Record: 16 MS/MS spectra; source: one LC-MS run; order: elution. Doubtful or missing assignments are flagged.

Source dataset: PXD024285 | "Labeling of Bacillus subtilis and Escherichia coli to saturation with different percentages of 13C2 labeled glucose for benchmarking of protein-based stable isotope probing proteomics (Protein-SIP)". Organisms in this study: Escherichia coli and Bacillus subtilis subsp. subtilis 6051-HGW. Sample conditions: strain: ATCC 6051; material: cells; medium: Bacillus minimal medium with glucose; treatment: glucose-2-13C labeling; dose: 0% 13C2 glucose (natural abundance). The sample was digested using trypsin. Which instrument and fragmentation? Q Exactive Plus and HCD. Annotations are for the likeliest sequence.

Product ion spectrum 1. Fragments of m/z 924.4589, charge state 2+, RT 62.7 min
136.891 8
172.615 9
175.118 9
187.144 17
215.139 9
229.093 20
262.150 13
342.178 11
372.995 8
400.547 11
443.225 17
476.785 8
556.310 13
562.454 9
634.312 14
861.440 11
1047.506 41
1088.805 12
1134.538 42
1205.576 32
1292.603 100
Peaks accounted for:
- y1 +R, 175.118
- y2 +S, 262.150
- y6, 634.312
- y8 +NL, 861.440
- y10 +GE, 1047.506
- y11 +S, 1134.538
- y12 +A, 1205.576
- y13 +S, 1292.603
- b2 +TI, 215.139
- b4 +NN, 443.225
- b5 +L, 556.310
- a2, 187.144
- int. NN, 229.093
- int. INN, 342.178
First choice: TINNLSASGENLTAAESR
Reliability: near certain
Other contenders: nothing close
Share of listed intensity explained: 84%; Neutral mass: 1846.903 Da

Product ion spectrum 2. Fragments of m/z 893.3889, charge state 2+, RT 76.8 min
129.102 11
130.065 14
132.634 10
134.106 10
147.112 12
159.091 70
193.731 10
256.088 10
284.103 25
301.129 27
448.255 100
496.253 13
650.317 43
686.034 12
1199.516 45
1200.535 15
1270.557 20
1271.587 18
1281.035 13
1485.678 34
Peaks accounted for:
- y1 +K, 147.112
- y4 +GPF, 448.255
- y6 +SN[+0.9840], 650.317
- y11, 1199.516
- y12 +A, 1270.557
- b2 +WN, 301.129
- y1-H2O, 129.102
- b2-NH3, 284.103
- immonium W, 159.091
First choice: WNTNAGDDYVSN[+0.9840]GPFK
Reliability: very likely
Other contenders: nothing close
Share of listed intensity explained: 69%; Neutral mass: 1784.763 Da

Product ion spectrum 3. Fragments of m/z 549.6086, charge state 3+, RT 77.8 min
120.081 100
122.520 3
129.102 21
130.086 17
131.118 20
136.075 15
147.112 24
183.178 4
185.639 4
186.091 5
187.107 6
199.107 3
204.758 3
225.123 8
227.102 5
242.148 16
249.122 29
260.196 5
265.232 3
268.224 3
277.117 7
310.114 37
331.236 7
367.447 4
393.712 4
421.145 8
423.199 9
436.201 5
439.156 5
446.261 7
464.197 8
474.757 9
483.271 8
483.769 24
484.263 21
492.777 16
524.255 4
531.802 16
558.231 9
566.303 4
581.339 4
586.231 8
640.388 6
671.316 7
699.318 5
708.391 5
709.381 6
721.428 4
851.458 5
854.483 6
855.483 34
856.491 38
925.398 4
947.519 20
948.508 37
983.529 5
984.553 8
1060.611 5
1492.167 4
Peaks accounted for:
- y1 +K, 147.112
- y2 +I, 260.196
- y3 +A, 331.236
- y4 +N[+0.9840], 446.261
- y7 +EIY, 851.458
- y8 +P, 948.508
- y8(2+), 474.757
- b2 +FE, 277.117
- b5 +DGH, 586.231
- b6 +L, 699.318
- b8 +PE, 925.398
- y1-H2O, 129.102
- y1-NH3, 130.086
- a2, 249.122
- a5, 558.231
- a6, 671.316
- int. DGH, 310.114
- int. DGHL, 423.199
- int. EDGH, 439.156
- immonium F, 120.081
- immonium Y, 136.075
First choice: FEDGHLPEIYN[+0.9840]AIK
Reliability: near certain
Other contenders: nothing close
Share of listed intensity explained: 51%; Neutral mass: 1645.804 Da

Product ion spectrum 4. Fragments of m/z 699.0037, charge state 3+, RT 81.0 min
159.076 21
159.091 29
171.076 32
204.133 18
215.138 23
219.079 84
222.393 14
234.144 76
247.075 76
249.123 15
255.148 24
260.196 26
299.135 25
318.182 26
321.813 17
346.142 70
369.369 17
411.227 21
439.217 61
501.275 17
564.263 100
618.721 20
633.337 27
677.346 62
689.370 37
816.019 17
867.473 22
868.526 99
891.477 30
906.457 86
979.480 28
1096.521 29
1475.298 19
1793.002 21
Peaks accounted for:
- y2 +SK, 234.144
- y6, 564.263
- y7 +I, 677.346
- y10 +GAT, 906.457
- b2 +DM, 247.075
- b3 +V, 346.142
- a2, 219.079
- int. SA, 159.076
- int. TI, 215.138
First choice: DMVSQTIAGGSAAGATIGGTN[+0.9840]SK
Reliability: very likely
Other contenders: nothing close
Share of listed intensity explained: 46%; Neutral mass: 2093.989 Da

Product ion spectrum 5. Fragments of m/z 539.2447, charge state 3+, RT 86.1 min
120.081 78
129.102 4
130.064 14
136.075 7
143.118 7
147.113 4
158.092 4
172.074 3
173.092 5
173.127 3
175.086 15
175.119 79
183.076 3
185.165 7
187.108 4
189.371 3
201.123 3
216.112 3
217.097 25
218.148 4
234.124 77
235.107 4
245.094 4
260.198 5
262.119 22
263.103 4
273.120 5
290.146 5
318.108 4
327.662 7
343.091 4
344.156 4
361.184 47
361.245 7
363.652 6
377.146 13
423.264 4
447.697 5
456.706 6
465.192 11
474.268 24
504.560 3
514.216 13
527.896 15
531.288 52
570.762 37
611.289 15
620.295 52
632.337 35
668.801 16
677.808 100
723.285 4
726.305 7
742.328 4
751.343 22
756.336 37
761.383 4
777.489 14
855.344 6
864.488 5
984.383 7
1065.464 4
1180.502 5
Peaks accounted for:
- y1 +R, 175.119
- y2 +D, 290.146
- y3 +A, 361.184
- y4 +L, 474.268
- y5 +G, 531.288
- y6 +T, 632.337
- y7 +E, 761.383
- y9(2+) +D[+21.9819]E, 514.216
- y10(2+) +L, 570.762
- y11(2+) +V, 620.295
- y12(2+) +D, 677.808
- y13(2+) +F, 751.343
- b2 +NF, 262.119
- b3 +D, 377.146
- b6 +VLD[+21.9819], 726.305
- b7 +E, 855.344
- b8 +E, 984.383
- y1-NH3, 158.092
- y2-NH3, 273.120
- y3-NH3, 344.156
- y11-H2O(2+), 611.289
- y12-H2O(2+), 668.801
- b2-NH3, 245.094
- a2, 234.124
- int. FD-CO, 235.107
- int. FD, 263.103
- immonium F, 120.081
First choice: NFDVLDEETGLADR with a sodium ion in place of a proton (+21.982 Da); the site is not settled
Reliability: very likely
Other contenders: nothing close
Neutral mass: 1614.712 Da

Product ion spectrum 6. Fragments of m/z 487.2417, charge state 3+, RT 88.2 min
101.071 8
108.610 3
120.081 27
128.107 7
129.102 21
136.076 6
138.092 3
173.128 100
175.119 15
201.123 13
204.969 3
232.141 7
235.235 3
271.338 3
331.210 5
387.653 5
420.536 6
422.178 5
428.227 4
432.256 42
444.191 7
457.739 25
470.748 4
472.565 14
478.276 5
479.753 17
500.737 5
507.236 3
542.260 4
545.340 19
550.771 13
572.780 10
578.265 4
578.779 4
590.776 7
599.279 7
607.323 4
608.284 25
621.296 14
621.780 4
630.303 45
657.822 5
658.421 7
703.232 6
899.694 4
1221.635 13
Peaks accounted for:
- y1 +R, 175.119
- y2 +G, 232.141
- y3 +V, 331.210
- y4 +T, 432.256
- y5 +I, 545.340
- y6 +L, 658.421
- y10(2+), 572.780
- y11(2+) +D, 630.303
- y11(3+), 420.536
- b2 +TV, 201.123
- b6, 703.232
- y11-H2O(2+), 621.296
- y11-NH3(2+), 621.780
- a2, 173.128
- immonium Y, 136.076
First choice: TVDADYVLITVGR, carrying a calcium ion in place of two protons (+37.947 Da) at an undetermined site
Reliability: very likely
Other contenders: nothing close
Neutral mass: 1458.703 Da

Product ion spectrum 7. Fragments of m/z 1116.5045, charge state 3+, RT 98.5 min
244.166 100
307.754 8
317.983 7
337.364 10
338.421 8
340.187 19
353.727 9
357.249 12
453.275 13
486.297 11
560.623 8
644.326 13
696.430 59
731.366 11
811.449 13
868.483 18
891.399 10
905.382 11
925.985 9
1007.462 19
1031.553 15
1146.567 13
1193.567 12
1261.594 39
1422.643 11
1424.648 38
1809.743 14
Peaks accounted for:
- y2 +PK, 244.166
- y3 +I, 357.249
- y4 +E, 486.297
- y6 +PI, 696.430
- y7 +D, 811.449
- y8 +G, 868.483
- y9 +Y, 1031.553
- y10 +D, 1146.567
- y11 +D, 1261.594
- y12 +Y, 1424.648
- b6, 644.326
- b7 +S, 731.366
- b9 +FE, 1007.462
- b11 +SV, 1193.567
- b14 +DGG, 1422.643
- b17 +EEE, 1809.743
- b17(2+), 905.382
- int. PIE, 340.187
First choice: KTADDISFESVDGGEEELYDDYGDPIEIPK isolated at M+1
Reliability: near certain
Other contenders: nothing close
Share of listed intensity explained: 84%; Neutral mass: 3346.492 Da (M+1 peak)

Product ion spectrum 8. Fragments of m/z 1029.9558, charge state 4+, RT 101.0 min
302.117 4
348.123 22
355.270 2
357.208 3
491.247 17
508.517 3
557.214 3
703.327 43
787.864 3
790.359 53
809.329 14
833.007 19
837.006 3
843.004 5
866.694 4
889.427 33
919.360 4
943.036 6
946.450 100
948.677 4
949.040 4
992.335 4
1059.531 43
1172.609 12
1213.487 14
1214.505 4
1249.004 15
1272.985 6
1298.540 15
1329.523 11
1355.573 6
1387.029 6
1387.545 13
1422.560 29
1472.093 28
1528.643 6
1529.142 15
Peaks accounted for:
- y4, 491.247
- y6 +PD, 703.327
- y7 +S, 790.359
- y8 +V, 889.427
- y9 +G, 946.450
- y10 +I, 1059.531
- y11 +I, 1172.609
- b3 +DMT, 348.123
- b22(2+), 1272.985
- b23(2+) +L, 1329.523
- b24(2+) +D, 1387.029
- b25(2+) +A, 1422.560
- b26(2+) +V, 1472.093
- b27(2+) +I, 1528.643
- b27(2+) isotope, 1529.142
First choice: DMTPGC[+57.0215]TTEAC[+57.0215]DFRDSHESFAELDAVIIGVSPDSQEK isolated at M+2
Reliability: very likely
Other contenders: nothing close
Share of listed intensity explained: 73%; Neutral mass: 4115.794 Da (M+2 peak)

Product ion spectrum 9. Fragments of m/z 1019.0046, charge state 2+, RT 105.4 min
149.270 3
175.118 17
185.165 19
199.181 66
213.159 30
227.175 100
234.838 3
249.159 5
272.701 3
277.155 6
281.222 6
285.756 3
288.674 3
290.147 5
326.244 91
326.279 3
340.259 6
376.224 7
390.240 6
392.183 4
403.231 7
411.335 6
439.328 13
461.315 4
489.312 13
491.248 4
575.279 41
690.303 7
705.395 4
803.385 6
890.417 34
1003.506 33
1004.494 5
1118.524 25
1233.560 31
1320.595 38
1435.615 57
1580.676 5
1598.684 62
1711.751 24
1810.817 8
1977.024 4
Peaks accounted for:
- y1 +R, 175.118
- y2 +D, 290.147
- y3 +L, 403.231
- y5 +GD, 575.279
- y6 +D, 690.303
- y7 +L, 803.385
- y8 +S, 890.417
- y9 +I, 1003.506
- y10 +D, 1118.524
- y11 +N[+0.9840], 1233.560
- y12 +S, 1320.595
- y13 +D, 1435.615
- y14 +Y, 1598.684
- y15 +L, 1711.751
- y16 +V, 1810.817
- b2 +LI, 227.175
- b3 +V, 326.244
- b4 +L, 439.328
- y14-H2O, 1580.676
- a2, 199.181
- a4, 411.335
- int. IV-CO, 185.165
- int. IV, 213.159
- int. LY-CO, 249.159
- int. LY, 277.155
- int. VLY, 376.224
- int. LYD, 392.183
- int. VLYD, 491.248
First choice: LIVLYDSN[+0.9840]DISLDGDLDR
Reliability: near certain
Other contenders: nothing close
Share of listed intensity explained: 92%; Neutral mass: 2035.995 Da

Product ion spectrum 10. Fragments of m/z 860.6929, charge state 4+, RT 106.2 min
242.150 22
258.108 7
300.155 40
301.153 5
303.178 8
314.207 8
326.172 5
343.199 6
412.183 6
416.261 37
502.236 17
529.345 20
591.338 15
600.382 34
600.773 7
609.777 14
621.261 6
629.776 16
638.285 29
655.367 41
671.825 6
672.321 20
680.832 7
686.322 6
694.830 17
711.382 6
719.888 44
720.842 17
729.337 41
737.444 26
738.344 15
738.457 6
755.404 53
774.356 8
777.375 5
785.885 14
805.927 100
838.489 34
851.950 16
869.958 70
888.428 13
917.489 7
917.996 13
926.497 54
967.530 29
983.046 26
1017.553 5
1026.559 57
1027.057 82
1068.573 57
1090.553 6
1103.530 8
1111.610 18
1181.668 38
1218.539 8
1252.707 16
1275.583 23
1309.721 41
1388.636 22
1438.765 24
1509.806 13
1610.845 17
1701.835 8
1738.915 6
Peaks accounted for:
- y2 +QR, 303.178
- y3 +L, 416.261
- y4 +I, 529.345
- y5 +A, 600.382
- y6 +H, 737.444
- y7 +T, 838.489
- y8 +E, 967.530
- y9 +T, 1068.573
- y10 +L, 1181.668
- y10(2+), 591.338
- y11 +A, 1252.707
- y12 +G, 1309.721
- y12(2+), 655.367
- y13 +E, 1438.765
- y13(2+), 719.888
- y14 +A, 1509.806
- y14(2+), 755.404
- y15 +T, 1610.845
- y15(2+), 805.927
- y16 +Q, 1738.915
- y16(2+), 869.958
- y17(2+) +I, 926.497
- y18(2+) +L, 983.046
- y19(2+) +S, 1026.559
- y21(2+) +GI, 1111.610
- y30(3+), 1090.553
- b3 +GLE, 300.155
- b5 +MA, 502.236
- b8 +SK[+57.0215]N, 888.428
- b10 +SQ, 1103.530
- b11 +D, 1218.539
- b11(2+), 609.777
- b12 +G, 1275.583
- b12(2+), 638.285
- b13 +I, 1388.636
- b13(2+), 694.830
- b14(2+) +S, 738.344
- b16 +LI, 1701.835
- y13-NH3(2+), 711.382
- y17-H2O(2+), 917.489
- y17-NH3(2+), 917.996
- y19-H2O(2+), 1017.553
- b11-H2O(2+), 600.773
- b12-NH3(2+), 629.776
- b13-NH3(2+), 686.322
- b14-H2O(2+), 729.337
- b15-H2O(2+), 785.885
- int. IQ, 242.150
- int. AEG, 258.108
- int. QTA, 301.153
- int. ISL, 314.207
- int. IQT, 343.199
- y19(2+) isotope, 1027.057
First choice: GLEMASK[+57.0215]NSQDGISLIQTAEGALTETHAILQR
Reliability: likely
Other contenders: nothing close
Neutral mass: 3438.742 Da

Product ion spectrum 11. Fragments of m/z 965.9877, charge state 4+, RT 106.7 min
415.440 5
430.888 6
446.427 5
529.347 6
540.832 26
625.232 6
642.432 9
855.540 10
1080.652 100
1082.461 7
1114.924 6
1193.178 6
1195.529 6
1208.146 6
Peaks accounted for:
- y4, 529.347
- y5 +L, 642.432
- y7 +NV, 855.540
- y9 +PQ, 1080.652
- y9(2+), 540.832
First choice: EM[+15.9949]SEFTKNNILSQASQAMLAQAN[+0.9840]QQPQNVLQLLR
Reliability: long shot
Other contenders: EM[+15.9949]SEFTKN[+0.9840]NILSQASQAMLAQANQQPQNVLQLLR - long shot; EM[+15.9949]SEFTKNN[+0.9840]ILSQASQAMLAQANQQPQNVLQLLR - long shot
Neutral mass: 3859.922 Da

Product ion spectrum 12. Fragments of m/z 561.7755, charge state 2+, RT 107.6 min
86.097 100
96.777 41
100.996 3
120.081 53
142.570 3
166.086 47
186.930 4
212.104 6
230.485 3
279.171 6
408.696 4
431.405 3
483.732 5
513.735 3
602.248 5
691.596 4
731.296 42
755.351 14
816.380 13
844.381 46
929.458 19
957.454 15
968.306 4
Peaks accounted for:
- y1 +F, 166.086
- y2 +L, 279.171
- y6, 755.351
- b6, 602.248
- b7 +E, 731.296
- b8 +L, 844.381
- b9 +L, 957.454
- a8, 816.380
- int. PN, 212.104
- immonium L/I, 86.097
- immonium F, 120.081
First choice: VGPNPDELLF, carrying a sodium ion in place of a proton (+21.982 Da) at an undetermined site
Reliability: very likely
Other contenders: nothing close
Neutral mass: 1121.536 Da

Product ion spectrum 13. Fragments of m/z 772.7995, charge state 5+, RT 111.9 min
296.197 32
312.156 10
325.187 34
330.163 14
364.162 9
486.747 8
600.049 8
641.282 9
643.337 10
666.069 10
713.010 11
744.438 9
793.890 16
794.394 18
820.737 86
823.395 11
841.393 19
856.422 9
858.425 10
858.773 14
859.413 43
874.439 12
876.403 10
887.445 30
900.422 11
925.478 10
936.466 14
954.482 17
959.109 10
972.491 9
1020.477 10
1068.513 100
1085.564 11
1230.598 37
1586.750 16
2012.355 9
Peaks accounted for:
- y6, 744.438
- y14, 1586.750
- y14(2+), 793.890
- y19(2+), 1068.513
- y22(2+) +PNI, 1230.598
- y22(3+), 820.737
- y23(3+) +I, 858.425
- y24(3+) +S, 887.445
- b3 +TVE, 330.163
- b6 +AEL, 643.337
- b8 +DT, 859.413
- b9 +I, 972.491
- b10 +L, 1085.564
- b3-H2O, 312.156
- b8-H2O, 841.393
- b9-H2O, 954.482
- int. VPV, 296.197
- int. IPN, 325.187
- int. PHE, 364.162
- y14(2+) isotope, 794.394
First choice: TVEAELDTILLSIPNIPHESVPVGETEDDNVEVRK isolated at M+2
Reliability: very likely
Other contenders: nothing close
Share of listed intensity explained: 76%; Neutral mass: 3858.961 Da (M+2 peak)

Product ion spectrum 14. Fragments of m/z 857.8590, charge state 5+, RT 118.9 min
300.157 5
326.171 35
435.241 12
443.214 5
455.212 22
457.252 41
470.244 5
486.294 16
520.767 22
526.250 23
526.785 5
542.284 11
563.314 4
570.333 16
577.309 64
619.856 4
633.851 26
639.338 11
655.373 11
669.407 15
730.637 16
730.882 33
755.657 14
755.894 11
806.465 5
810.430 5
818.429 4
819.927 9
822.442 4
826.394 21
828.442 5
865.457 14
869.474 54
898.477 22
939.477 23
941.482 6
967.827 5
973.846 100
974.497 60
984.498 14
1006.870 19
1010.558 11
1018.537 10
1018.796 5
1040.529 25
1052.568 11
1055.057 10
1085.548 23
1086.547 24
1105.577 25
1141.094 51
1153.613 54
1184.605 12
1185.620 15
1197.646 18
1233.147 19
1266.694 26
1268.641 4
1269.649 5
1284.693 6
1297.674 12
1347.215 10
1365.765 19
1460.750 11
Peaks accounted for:
- y4, 457.252
- y5 +I, 570.333
- y6 +V, 669.407
- y7 +H, 806.465
- y9 +GF, 1010.558
- y11 +EE, 1268.641
- y13(2+) +LE, 755.894
- y14(2+) +K, 819.927
- y18(2+), 1055.057
- y19(2+) +T, 1105.577
- y20(2+) +A, 1141.094
- y21(2+) +I, 1197.646
- y22(2+) +A, 1233.147
- y22(3+), 822.442
- y23(2+) +E, 1297.674
- y23(3+), 865.457
- y24(2+) +V, 1347.215
- y24(3+), 898.477
- y25(3+) +E, 941.482
- y26(3+) +P, 973.846
- y27(3+) +V, 1006.870
- b7, 828.442
- b9 +PD, 1040.529
- b9(2+), 520.767
- b10 +L, 1153.613
- b10(2+), 577.309
- b11 +I, 1266.694
- b11(2+), 633.851
- b12 +V, 1365.765
- b7-H2O, 810.430
- int. VEA, 300.157
- int. PDL, 326.171
- int. PEVE, 455.212
- int. PEVEA, 526.250
- int. PEVEAI, 639.338
- y11 isotope, 1269.649
First choice: TIIEKENPDLIVPEVEAIATDELLKLEEEGFHVIPNAR isolated at M+1
Reliability: near certain
Other contenders: nothing close
Share of listed intensity explained: 64%; Neutral mass: 4284.259 Da (M+1 peak)

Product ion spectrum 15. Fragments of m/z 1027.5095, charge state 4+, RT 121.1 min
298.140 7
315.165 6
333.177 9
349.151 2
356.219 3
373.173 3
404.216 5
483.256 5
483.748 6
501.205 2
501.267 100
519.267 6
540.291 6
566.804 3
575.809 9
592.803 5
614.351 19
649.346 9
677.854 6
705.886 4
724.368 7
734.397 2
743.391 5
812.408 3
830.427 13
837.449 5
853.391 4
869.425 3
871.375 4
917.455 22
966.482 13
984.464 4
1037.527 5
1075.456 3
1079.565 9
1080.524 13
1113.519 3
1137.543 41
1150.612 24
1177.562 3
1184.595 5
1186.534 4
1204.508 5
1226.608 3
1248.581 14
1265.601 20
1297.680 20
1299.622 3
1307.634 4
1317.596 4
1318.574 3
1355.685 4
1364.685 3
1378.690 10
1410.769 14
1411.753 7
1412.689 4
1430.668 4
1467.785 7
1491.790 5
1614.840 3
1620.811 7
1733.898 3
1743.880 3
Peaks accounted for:
- y3 +EGK, 333.177
- y4 +A, 404.216
- y5 +P, 501.267
- y6 +L, 614.351
- y7 +E, 743.391
- y8 +S, 830.427
- y9 +S, 917.455
- y10 +Y, 1080.524
- y11 +G, 1137.543
- y12 +Q, 1265.601
- y13 +I, 1378.690
- y15 +EL, 1620.811
- y16 +I, 1733.898
- b7, 724.368
- b8 +I, 837.449
- b9 +E, 966.482
- b9(2+), 483.748
- b10 +L, 1079.565
- b10(2+), 540.291
- b11 +A, 1150.612
- b11(2+), 575.809
- b12 +F, 1297.680
- b12(2+), 649.346
- b13 +L, 1410.769
- b13(2+), 705.886
- b14 +G, 1467.785
- b14(2+), 734.397
- b15 +F, 1614.840
- b24(2+), 1307.634
- y3-H2O, 315.165
- y5-H2O, 483.256
- y8-H2O, 812.408
- y12-NH3, 1248.581
- b11-H2O(2+), 566.804
- b22-H2O(2+), 1177.562
- int. PAE, 298.140
- int. QGY, 349.151
- int. IEL, 356.219
- int. TN[+0.9840]GV, 373.173
First choice: ITHTN[+0.9840]GVIELAFLGFEDGPETEIELIQGYSSELPAEGK isolated at M+2
Reliability: very likely
Other contenders: nothing close
Share of listed intensity explained: 82%; Neutral mass: 4106.009 Da (M+2 peak)

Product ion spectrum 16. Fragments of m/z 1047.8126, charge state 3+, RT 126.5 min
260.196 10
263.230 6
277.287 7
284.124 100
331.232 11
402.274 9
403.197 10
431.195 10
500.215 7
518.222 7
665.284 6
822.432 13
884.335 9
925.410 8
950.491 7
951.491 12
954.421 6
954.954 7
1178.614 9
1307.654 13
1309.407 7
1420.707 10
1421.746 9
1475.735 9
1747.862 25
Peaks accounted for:
- y2 +LK, 260.196
- y3 +A, 331.232
- y4 +A, 402.274
- y7 +EQY, 822.432
- y8 +Q, 950.491
- y10 +DL, 1178.614
- y11 +E, 1307.654
- y12 +L, 1420.707
- y15 +PTE, 1747.862
- int. PAD, 284.124
- int. PADFS, 518.222
First choice: C[+57.0215]FYPADFSFVC[+57.0215]PTELEDLQEQYAALK
Reliability: very likely
Other contenders: nothing close
Share of listed intensity explained: 65%; Neutral mass: 3140.416 Da